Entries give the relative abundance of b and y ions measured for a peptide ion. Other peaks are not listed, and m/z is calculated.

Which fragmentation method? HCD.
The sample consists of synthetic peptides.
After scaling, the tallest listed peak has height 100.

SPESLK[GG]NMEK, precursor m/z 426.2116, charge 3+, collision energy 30
[147.113, 64.0] <y1>
[185.092, 47.0] <b2>
[276.155, 38.0] <y2>
[314.135, 37.0] <b3>
[378.698, 5.0] <b6(2+)>
[382.192, 11.0] <y5(2+)>
[401.167, 27.0] <b4>
[407.196, 62.0] <y3>
[438.734, 6.0] <y6(2+)>
[501.240, 5.0] <b8(2+)>
[514.251, 16.0] <b5>
[521.239, 100.0] <y4>
[595.298, 15.0] <y9(2+)>
[756.389, 8.0] <b6>
[763.377, 24.0] <y5>
[876.461, 6.0] <y6>
[963.493, 11.0] <y7>

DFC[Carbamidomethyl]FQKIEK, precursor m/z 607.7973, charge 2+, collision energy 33
[147.113, 98.0] <y1>
[263.103, 49.0] <b2>
[276.155, 54.0] <y2>
[389.239, 38.0] <y3>
[396.734, 5.0] <y6(2+)>
[413.681, 1.0] <b6(2+)>
[423.133, 72.0] <b3>
[476.750, 100.0] <y7(2+)>
[517.334, 55.0] <y4>
[550.284, 52.0] <y8(2+)>
[570.202, 10.0] <b4>
[645.393, 40.0] <y5>
[698.260, 10.0] <b5>
[792.461, 77.0] <y6>
[826.355, 4.0] <b6>
[939.439, 15.0] <b7>
[952.492, 64.0] <y7>
[1068.482, 11.0] <b8>

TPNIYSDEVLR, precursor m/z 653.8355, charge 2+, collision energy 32
[175.119, 8.0] <y1>
[199.108, 23.0] <b2>
[288.203, 3.0] <y2>
[313.151, 17.0] <b3>
[387.271, 5.0] <y3>
[426.235, 11.0] <b4>
[516.314, 15.0] <y4>
[589.298, 1.0] <b5>
[603.312, 18.0] <y10(2+)>
[631.341, 9.0] <y5>
[718.373, 43.0] <y6>
[881.436, 100.0] <y7>
[994.520, 29.0] <y8>
[1108.563, 31.0] <y9>
[1205.616, 3.0] <y10>

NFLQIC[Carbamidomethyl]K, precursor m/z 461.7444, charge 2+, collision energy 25
[147.113, 7.0] <y1>
[262.119, 31.0] <b2>
[307.143, 16.0] <y2>
[331.189, 3.0] <y5(2+)>
[375.203, 15.0] <b3>
[404.723, 9.0] <y6(2+)>
[420.228, 17.0] <y3>
[503.261, 2.0] <b4>
[548.286, 38.0] <y4>
[616.345, 1.0] <b5>
[661.370, 100.0] <y5>
[808.439, 7.0] <y6>

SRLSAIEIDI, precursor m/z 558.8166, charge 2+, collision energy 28
[132.102, 19.0] <y1>
[247.129, 61.0] <y2>
[360.213, 7.0] <y3>
[379.214, 12.0] <b7(2+)>
[435.756, 7.0] <b8(2+)>
[444.257, 4.0] <b4>
[489.255, 3.0] <y4>
[493.269, 6.0] <b9(2+)>
[515.294, 11.0] <b5>
[628.378, 35.0] <b6>
[757.420, 100.0] <b7>
[870.504, 48.0] <b8>
[985.531, 47.0] <b9>

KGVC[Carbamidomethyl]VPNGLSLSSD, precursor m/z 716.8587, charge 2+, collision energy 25
[134.045, 8.0] <y1>
[221.077, 60.0] <y2>
[308.109, 64.0] <y3>
[406.708, 8.0] <b8(2+)>
[421.193, 16.0] <y4>
[445.223, 12.0] <b4>
[463.250, 16.0] <b9(2+)>
[506.766, 24.0] <b10(2+)>
[508.225, 24.0] <y5>
[544.291, 100.0] <b5>
[563.308, 8.0] <b11(2+)>
[606.824, 44.0] <b12(2+)>
[641.344, 20.0] <b6>
[650.340, 4.0] <b13(2+)>
[755.387, 12.0] <b7>
[812.408, 12.0] <b8>
[889.426, 64.0] <y9>
[925.492, 64.0] <b9>
[1012.524, 48.0] <b10>
[1125.609, 64.0] <b11>
[1212.641, 20.0] <b12>

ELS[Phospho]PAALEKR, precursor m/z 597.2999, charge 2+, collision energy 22
[175.119, 18.0] <y1>
[243.134, 13.0] <b2>
[303.214, 52.0] <y2>
[392.737, 91.0] <y7(2+)>
[410.132, 39.0] <b3>
[432.257, 14.0] <y3>
[476.237, 64.0] <y8(2+)>
[532.779, 15.0] <y9(2+)>
[545.341, 41.0] <y4>
[616.378, 42.0] <y5>
[687.415, 10.0] <y6>
[784.468, 100.0] <y7>
[951.466, 11.0] <y8>

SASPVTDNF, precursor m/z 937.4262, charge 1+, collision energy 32
[159.076, 18.0] <b2>
[166.086, 6.0] <y1>
[246.108, 32.0] <b3>
[280.129, 68.0] <y2>
[343.161, 36.0] <b4>
[442.230, 39.0] <b5>
[496.204, 38.0] <y4>
[543.277, 14.0] <b6>
[595.272, 5.0] <y5>
[658.304, 7.0] <b7>
[692.325, 100.0] <y6>
[772.347, 3.0] <b8>
[779.357, 12.0] <y7>

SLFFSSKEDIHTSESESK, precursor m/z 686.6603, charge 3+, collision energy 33
[147.113, 33.0] <y1>
[201.123, 97.0] <b2>
[234.145, 78.0] <y2>
[348.192, 46.0] <b3>
[363.187, 6.0] <y3>
[450.219, 27.0] <y4>
[452.704, 47.0] <y8(2+)>
[495.260, 3.0] <b4>
[509.246, 27.0] <y9(2+)>
[579.262, 14.0] <y5>
[631.281, 6.0] <y11(2+)>
[646.320, 5.0] <b11(2+)>
[666.294, 52.0] <y6>
[669.324, 5.0] <b6>
[695.328, 20.0] <y12(2+)>
[696.843, 4.0] <b12(2+)>
[738.844, 29.0] <y13(2+)>
[767.342, 100.0] <y7>
[782.360, 81.0] <y14(2+)>
[848.397, 4.0] <b15(2+)>
[855.894, 71.0] <y15(2+)>
[904.401, 49.0] <y8>
[926.462, 4.0] <b8>
[929.429, 54.0] <y16(2+)>
[1017.485, 23.0] <y9>
[1041.489, 35.0] <b9>
[1132.512, 14.0] <y10>
[1154.573, 5.0] <b10>
[1261.554, 21.0] <y11>

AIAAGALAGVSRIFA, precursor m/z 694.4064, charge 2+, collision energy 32
[185.128, 48.0] <b2>
[237.123, 16.0] <y2>
[256.166, 57.0] <b3>
[327.203, 10.0] <b4>
[350.207, 1.0] <y3>
[384.224, 29.0] <b5>
[455.261, 44.0] <b6>
[506.309, 8.0] <y4>
[519.806, 1.0] <b12(2+)>
[568.345, 12.0] <b7>
[593.341, 26.0] <y5>
[639.382, 4.0] <b8>
[692.409, 13.0] <y6>
[696.404, 2.0] <b9>
[749.430, 100.0] <y7>
[820.468, 95.0] <y8>
[933.552, 56.0] <y9>
[1004.589, 18.0] <y10>
[1038.605, 11.0] <b12>
[1061.610, 58.0] <y11>
[1132.647, 25.0] <y12>
[1151.690, 9.0] <b13>
[1203.684, 26.0] <y13>

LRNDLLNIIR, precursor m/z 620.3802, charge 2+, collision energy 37
[175.119, 100.0] <y1>
[270.192, 14.3] <b2>
[288.203, 14.3] <y2>
[384.235, 4.8] <b3>
[401.287, 9.5] <y3>
[420.240, 9.5] <b7(2+)>
[499.262, 52.4] <b4>
[515.330, 19.0] <y4>
[563.838, 9.5] <y9(2+)>
[612.346, 28.6] <b5>
[628.414, 23.8] <y5>
[725.430, 23.8] <b6>
[741.498, 66.7] <y6>
[839.473, 76.2] <b7>
[856.525, 23.8] <y7>
[952.557, 38.1] <b8>
[970.568, 71.4] <y8>
[1065.641, 14.3] <b9>

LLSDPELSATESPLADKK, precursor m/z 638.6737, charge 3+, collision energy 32
[147.113, 8.0] <y1>
[227.175, 47.0] <b2>
[275.208, 24.0] <y2>
[314.207, 3.0] <b3>
[336.208, 4.0] <y6(2+)>
[379.724, 4.0] <y7(2+)>
[390.235, 10.0] <y3>
[429.234, 5.0] <b4>
[461.272, 10.0] <y4>
[494.769, 2.0] <y9(2+)>
[530.288, 2.0] <y10(2+)>
[573.804, 4.0] <y11(2+)>
[574.356, 4.0] <y5>
[630.346, 11.0] <y12(2+)>
[655.330, 7.0] <b6>
[671.409, 35.0] <y6>
[694.867, 3.0] <y13(2+)>
[743.393, 100.0] <y14(2+)>
[758.441, 29.0] <y7>
[768.414, 4.0] <b7>
[800.907, 8.0] <y15(2+)>
[844.423, 37.0] <y16(2+)>
[855.446, 2.0] <b8>
[887.483, 18.0] <y8>
[900.965, 9.0] <y17(2+)>
[988.531, 34.0] <y9>
[1059.568, 28.0] <y10>
[1146.600, 60.0] <y11>
[1259.684, 20.0] <y12>
[1388.727, 5.0] <y13>
[1485.780, 3.0] <y14>